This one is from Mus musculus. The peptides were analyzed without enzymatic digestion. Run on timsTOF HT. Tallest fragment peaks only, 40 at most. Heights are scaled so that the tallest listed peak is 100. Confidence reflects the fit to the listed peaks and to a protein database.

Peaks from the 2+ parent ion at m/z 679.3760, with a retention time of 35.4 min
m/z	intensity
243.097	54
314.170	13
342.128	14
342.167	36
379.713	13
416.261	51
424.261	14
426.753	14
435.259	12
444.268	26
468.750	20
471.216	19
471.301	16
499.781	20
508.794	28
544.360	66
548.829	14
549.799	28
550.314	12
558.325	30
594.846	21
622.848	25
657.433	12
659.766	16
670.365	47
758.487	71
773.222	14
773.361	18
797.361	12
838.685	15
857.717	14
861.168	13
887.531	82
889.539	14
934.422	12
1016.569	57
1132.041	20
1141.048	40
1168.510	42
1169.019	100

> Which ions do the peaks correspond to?
243.097: b2+; 314.170: a3+; 342.167: b3+; 416.261: y3+; 435.259: y7-H2O++; 444.268: y7++; 471.216: b4+; 499.781: y8-H2O++; 508.794: y8++; 544.360: y4+; 549.799: b9++; 558.325: y9++; 622.848: y10++; 657.433: y5+; 670.365: precursor-H2O++; 758.487: y6+; 887.531: y7+; 1016.569: y8+

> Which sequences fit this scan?
(ac)-AEVEETLKRLQ
ID confidence: very likely

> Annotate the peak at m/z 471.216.
Peak at m/z 471.216, assigned b4+: the first 4 residues (AEVE), charge 1+.

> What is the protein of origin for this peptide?
Dynein light chain roadblock-type 1 (Dynlrb1, P62627), residues 2 to 12.

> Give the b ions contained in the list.
b2, b3, b4 and b9.

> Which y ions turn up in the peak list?
y3, y4, y5, y6, y7, y8, y9 and y10.